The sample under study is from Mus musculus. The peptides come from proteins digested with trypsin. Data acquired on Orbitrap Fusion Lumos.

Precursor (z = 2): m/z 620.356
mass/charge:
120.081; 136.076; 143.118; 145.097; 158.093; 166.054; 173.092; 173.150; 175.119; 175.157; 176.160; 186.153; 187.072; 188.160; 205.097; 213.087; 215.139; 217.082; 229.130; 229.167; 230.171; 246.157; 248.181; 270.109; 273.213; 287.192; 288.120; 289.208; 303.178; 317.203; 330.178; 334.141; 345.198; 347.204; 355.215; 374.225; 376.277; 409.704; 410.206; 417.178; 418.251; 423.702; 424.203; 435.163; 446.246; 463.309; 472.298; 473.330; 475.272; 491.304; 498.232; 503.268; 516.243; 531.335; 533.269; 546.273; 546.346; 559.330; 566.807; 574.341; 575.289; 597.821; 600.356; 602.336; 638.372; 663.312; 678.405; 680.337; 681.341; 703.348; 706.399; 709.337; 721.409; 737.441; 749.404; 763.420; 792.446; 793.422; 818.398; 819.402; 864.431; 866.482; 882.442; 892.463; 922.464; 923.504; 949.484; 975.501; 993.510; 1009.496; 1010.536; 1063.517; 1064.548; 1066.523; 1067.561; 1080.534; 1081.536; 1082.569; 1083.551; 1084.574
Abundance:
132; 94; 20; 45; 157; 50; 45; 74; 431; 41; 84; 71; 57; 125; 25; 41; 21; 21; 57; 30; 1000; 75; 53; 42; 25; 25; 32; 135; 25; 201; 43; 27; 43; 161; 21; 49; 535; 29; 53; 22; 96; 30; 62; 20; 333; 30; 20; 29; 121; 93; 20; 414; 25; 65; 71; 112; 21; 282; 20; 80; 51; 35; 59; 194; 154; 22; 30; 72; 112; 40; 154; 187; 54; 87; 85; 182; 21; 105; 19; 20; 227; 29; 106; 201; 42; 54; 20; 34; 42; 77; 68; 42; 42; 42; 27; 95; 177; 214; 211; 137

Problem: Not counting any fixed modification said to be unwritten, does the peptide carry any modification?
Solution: Yes, record a TMT 6/10/11-plex tag on the N-terminus and a TMT 6/10/11-plex tag on K7.

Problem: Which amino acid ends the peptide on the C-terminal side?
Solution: That is lysine (K).

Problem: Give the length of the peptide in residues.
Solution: 7 residues.

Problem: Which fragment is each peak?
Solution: 120.081: F immonium, 230.171: cleaved tag, 289.208: a1, 317.203: b1, 374.225: b2, 376.277: y1, 475.272: a3, 491.304: y2, 503.268: b3, 574.341: a4, 602.336: b4, 638.372: y3, 721.409: a5, 737.441: y4, 749.404: b5, 864.431: b6, 866.482: y5, 923.504: y6

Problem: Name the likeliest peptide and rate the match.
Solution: [TMT6plex]-SGEVFDK[TMT6plex] (confident, 99%)
Probable second peptide in the scan: [TMT6plex]-SELFGETAR (2+, m/z 619.83): 175.119: y1, 246.157: y2, 347.204: y3, 446.246: b2, 533.269: y5, 559.330: b3, 680.337: y6, 706.399: b4, 763.420: b5, 793.422: y7, 892.463: b6, 922.464: y8, 993.510: b7, 1064.548: b8